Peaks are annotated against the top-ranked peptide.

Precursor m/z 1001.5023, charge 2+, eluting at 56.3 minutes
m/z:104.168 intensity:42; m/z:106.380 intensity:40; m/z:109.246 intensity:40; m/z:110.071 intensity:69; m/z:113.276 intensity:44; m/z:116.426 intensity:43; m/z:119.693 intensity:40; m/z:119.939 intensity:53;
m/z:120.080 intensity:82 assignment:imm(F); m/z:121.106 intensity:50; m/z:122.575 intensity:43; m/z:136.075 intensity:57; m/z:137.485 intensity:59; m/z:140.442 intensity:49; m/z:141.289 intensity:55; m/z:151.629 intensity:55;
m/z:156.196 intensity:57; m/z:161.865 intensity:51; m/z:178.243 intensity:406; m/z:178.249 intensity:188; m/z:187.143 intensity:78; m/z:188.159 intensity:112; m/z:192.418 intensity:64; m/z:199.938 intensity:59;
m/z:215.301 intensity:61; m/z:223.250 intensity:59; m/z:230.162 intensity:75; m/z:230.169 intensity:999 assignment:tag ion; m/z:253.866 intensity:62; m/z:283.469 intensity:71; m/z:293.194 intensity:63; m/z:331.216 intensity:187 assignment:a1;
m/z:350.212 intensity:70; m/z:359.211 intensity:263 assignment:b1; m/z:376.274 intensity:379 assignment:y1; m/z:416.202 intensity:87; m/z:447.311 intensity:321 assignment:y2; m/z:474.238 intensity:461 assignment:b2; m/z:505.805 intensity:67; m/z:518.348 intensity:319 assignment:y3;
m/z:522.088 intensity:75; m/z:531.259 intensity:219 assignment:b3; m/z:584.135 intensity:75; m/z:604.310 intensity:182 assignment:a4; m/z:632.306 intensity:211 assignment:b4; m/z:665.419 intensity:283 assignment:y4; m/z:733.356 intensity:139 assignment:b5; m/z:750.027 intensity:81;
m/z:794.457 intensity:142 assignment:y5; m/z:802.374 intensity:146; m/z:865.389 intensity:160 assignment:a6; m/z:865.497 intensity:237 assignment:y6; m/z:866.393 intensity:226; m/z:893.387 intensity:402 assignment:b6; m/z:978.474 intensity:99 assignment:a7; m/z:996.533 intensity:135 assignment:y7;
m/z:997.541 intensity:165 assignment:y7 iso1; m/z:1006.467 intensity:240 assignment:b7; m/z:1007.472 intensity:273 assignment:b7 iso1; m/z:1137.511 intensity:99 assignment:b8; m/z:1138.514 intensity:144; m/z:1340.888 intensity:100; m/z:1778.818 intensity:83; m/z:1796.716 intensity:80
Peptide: [+229.1629]-EN[+0.9840]GTTC[+57.0215]LMAEFAAK[+229.1629] - almost certain, 99%
Modifications: a TMT 6/10/11-plex tag on the N-terminus, deamidation on N2, carbamidomethylation on C6 and a TMT 6/10/11-plex tag on K14 | Chemical formula: C80[13C]8H142N18[15N]2O28S2 | Matched intensity: 64% | Bond coverage: 13 of 13 | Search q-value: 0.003 | Observed mass: 2000.990 Da

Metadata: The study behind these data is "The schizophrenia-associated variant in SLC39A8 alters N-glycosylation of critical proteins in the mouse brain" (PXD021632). Cortex lysed in SDS, S-trap tryptic digestion, N-glycopeptide enrichment by HILIC and multi-lectin (ConA, WGA, RCA120), PNGase F deglycosylation, TMT 10-plex labelling, high-pH fractionation into 15 fractions, Orbitrap Fusion Lumos LC-MS/MS. Sample details: organism: Mus musculus; material: cerebral cortex; time: adult; extract: N-glycopeptides (HILIC and multi-lectin enrichment, PNGase F deglycosylated); fraction: 8. Digestion of the proteins employed trypsin. Instrument: Orbitrap Fusion Lumos (fragmentation by HCD).